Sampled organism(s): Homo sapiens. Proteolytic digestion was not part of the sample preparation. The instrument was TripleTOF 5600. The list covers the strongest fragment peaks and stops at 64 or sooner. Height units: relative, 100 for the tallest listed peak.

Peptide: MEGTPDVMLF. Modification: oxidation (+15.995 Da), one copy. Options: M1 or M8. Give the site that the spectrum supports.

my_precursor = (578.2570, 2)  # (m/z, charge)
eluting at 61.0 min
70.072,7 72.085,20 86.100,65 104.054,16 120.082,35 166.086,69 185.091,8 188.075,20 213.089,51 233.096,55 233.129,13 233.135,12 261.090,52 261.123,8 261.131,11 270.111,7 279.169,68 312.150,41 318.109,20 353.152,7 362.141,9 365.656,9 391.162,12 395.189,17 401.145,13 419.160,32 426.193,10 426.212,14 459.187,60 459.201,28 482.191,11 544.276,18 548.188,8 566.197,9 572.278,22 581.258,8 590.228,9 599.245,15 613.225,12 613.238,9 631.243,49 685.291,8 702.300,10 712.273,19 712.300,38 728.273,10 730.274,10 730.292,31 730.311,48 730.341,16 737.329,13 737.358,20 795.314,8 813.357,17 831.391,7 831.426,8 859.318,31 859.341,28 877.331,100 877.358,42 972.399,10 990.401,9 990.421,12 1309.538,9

M8 carries the modification: MEGTPDVM[Oxidation]LF. A fit to b2 at 261.090, b6 at 631.243 and b7 at 730.311 is obtained with M8 and not with M1.

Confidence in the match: firm, 99%
Fragment matches: 104.054 = imm(M) | 120.082 = imm(F) | 166.086 = y1 | 185.091 = internal PD-CO | 213.089 = internal PD | 233.096 = a2 | 233.129 = internal M[Oxidation]L-CO | 261.090 = b2 | 261.123 = internal M[Oxidation]L | 279.169 = y2 | 312.150 = internal PDV | 318.109 = b3 | 362.141 = internal DVM[Oxidation] | 391.162 = a4 | 401.145 = b4-H2O | 419.160 = b4 | 426.212 = y3 | 459.187 = internal PDVM[Oxidation] | 572.278 = internal PDVM[Oxidation]L | 613.225 = b6-H2O | 631.243 = b6 | 712.300 = b7-H2O | 730.311 = b7 | 737.358 = y6 | 831.426 = y8-CH4SO | 859.341 = b8-H2O | 877.331 = b8 | 972.399 = b9-H2O | 990.421 = b9